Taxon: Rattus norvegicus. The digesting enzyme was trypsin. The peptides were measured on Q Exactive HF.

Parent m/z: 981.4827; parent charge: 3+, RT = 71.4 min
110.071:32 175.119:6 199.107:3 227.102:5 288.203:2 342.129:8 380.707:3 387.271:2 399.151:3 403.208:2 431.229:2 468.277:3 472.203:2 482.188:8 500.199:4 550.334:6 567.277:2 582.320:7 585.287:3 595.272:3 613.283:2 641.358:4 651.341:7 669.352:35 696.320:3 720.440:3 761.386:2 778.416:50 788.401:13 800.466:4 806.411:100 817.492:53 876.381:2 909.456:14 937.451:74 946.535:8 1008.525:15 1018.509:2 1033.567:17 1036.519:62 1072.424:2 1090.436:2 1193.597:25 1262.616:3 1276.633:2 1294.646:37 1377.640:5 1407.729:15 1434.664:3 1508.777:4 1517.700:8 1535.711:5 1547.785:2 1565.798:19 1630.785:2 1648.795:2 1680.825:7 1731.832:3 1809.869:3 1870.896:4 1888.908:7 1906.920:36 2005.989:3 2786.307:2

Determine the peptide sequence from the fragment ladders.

From precursor m/z 981.4827 and charge 3+, the neutral mass comes to 2941.426 Da.

y series, reading in from the C-terminus, initial value water plus a proton (19.018):
y1 175.119: +156.101 = R
y2 288.203: +113.084 = L/I
y3 387.271: +99.068 = V
y4 550.334: +163.063 = Y
y6 720.440: +170.106 = a gap that may be A + V, or G + L/I (this step gives no order)
y7 817.492: +97.052 = P
y8 946.535: +129.043 = E
y9 1033.567: +87.032 = S
y10 1193.597: +160.030 = C(+57.02)
y11 1294.646: +101.049 = T
y12 1407.729: +113.083 = L/I
y13 1508.777: +101.048 = T
y14 1565.798: +57.021 = G
y15 1680.825: +115.027 = D
y16 1809.869: +129.044 = E
y17 1906.920: +97.051 = P
y18 2005.989: +99.069 = V
MH+ minus the last y ion: 936.44 = an open gap

b fragments, read from the N-terminus, starting with one proton (1.007):
b1 468.277: +467.270 = Y with the terminal +304.21
b2 582.320: +114.043 = N
b3 669.352: +87.032 = S
b4 806.411: +137.059 = H
b5 937.451: +131.040 = M
b6 1036.519: +99.068 = V
b8 1262.616: +226.097 = a gap that may be E + P (this step gives no order)
b9 1377.640: +115.024 = D
b10 1434.664: +57.024 = G
b11 1535.711: +101.047 = T
b12 1648.795: +113.084 = L/I

Partial sequence: [TMTpro]-YNSHMVPEDGTLTC[Carbamidomethyl]SEP[170.106 Da]YVLR. Any L could be I.

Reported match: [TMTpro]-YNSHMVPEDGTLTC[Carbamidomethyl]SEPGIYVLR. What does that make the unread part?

The gap of 170.106 is GI, calculated 170.106.
Total: 2941.427 Da calculated, 2941.426 Da from the precursor.

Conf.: 99%
Fragment matches: Imm-H = 110.071, y1 = 175.119, int. PE-CO = 199.107, int. PE = 227.102, y2 = 288.203, int. PED = 342.129, y3 = 387.271, int. PEDG = 399.151, int. PGIY = 431.229, b1 = 468.277, int. PEDGT = 500.199, y4 = 550.334, b2 = 582.320, int. PEDGTL = 613.283, a3 = 641.358, b3-H2O = 651.341, b3 = 669.352, y6 = 720.440, a4 = 778.416, b4-H2O = 788.401, y7-NH3 = 800.466, b4 = 806.411, y7 = 817.492, a5 = 909.456, b5 = 937.451, y8 = 946.535, a6 = 1008.525, b6-H2O = 1018.509, y9 = 1033.567, b6 = 1036.519, y10 = 1193.597, b8 = 1262.616, y11-H2O = 1276.633, y11 = 1294.646, b9 = 1377.640, y12 = 1407.729, b10 = 1434.664, y13 = 1508.777, b11-H2O = 1517.700, b11 = 1535.711, y14-H2O = 1547.785, y14 = 1565.798, b12-H2O = 1630.785, b12 = 1648.795, y15 = 1680.825, b13-H2O = 1731.832, y16 = 1809.869, y17-H2O = 1888.908, y17 = 1906.920, y18 = 2005.989